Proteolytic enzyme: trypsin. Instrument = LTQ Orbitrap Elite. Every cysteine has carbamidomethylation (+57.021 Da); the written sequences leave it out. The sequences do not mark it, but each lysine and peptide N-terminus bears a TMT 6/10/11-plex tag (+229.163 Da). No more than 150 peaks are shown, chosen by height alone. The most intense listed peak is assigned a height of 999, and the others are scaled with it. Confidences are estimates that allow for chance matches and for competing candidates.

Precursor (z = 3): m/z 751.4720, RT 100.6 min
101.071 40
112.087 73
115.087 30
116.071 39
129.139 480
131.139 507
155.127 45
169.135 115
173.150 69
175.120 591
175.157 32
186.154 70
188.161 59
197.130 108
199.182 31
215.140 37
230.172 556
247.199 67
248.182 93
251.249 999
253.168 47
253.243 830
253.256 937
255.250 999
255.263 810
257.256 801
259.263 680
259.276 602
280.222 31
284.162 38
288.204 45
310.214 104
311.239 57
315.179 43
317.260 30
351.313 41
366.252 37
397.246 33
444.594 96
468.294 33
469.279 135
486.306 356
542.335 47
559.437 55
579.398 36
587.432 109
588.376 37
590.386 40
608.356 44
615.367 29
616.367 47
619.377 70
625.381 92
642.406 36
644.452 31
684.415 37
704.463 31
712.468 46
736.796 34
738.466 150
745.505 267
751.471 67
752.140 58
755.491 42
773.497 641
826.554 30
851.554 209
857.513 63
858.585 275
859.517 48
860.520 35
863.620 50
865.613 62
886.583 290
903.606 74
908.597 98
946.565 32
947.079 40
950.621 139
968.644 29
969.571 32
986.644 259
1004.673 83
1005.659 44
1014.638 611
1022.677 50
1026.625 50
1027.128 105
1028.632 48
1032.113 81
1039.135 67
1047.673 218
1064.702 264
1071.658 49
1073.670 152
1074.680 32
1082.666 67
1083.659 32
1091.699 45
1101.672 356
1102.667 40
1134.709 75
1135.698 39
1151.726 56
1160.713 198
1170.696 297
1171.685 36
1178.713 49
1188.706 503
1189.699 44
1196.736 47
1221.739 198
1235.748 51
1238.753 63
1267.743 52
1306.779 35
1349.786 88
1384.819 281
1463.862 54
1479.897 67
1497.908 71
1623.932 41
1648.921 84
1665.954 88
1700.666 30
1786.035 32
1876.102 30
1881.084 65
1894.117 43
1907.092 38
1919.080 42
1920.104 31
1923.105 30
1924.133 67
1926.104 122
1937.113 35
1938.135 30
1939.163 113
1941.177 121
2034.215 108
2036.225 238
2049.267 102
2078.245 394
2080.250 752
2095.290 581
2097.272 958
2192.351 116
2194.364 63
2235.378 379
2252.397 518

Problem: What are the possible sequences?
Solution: KGELQSSPVLIRPTLR (0.99)

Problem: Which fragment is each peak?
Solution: {"101.071": "imm(Q)", "112.087": "imm(R-NH3)", "129.139": "tag reporter", "131.139": "tag reporter", "175.120": "y1", "230.172": "cleaved tag", "284.162": "int SPV", "288.204": "y2", "310.214": "int PVL", "397.246": "int SPVL", "468.294": "y4-H2O", "469.279": "y4-NH3", "486.306": "y4", "542.335": "b6-H2O++", "559.437": "a1", "579.398": "int PVLIR", "587.432": "b1", "625.381": "y5-NH3", "642.406": "y5", "644.452": "b2", "738.466": "y6-NH3", "745.505": "a3", "751.471": "precursor+++", "755.491": "y6", "773.497": "b3", "851.554": "y7-NH3", "858.585": "a4", "886.583": "b4", "950.621": "y8-NH3", "986.644": "a5", "1014.638": "b5", "1047.673": "y9-NH3", "1064.702": "y9", "1073.670": "a6", "1074.680": "a6 isotope", "1101.672": "b6", "1102.667": "b6 isotope", "1134.709": "y10-NH3", "1151.726": "y10", "1160.713": "a7", "1170.696": "b7-H2O", "1188.706": "b7", "1189.699": "b7 isotope", "1221.739": "y11-NH3", "1238.753": "y11", "1267.743": "b8-H2O", "1349.786": "y12-NH3", "1384.819": "b9", "1479.897": "y13", "1497.908": "b10", "1665.954": "y15", "2252.397": "precursor"}

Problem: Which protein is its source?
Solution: Uncharacterized protein (AM593_03273, A0A3R5Q337), residues 78 to 93 (shared; other genes: 1).

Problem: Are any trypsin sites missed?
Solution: 1 missed, following K1.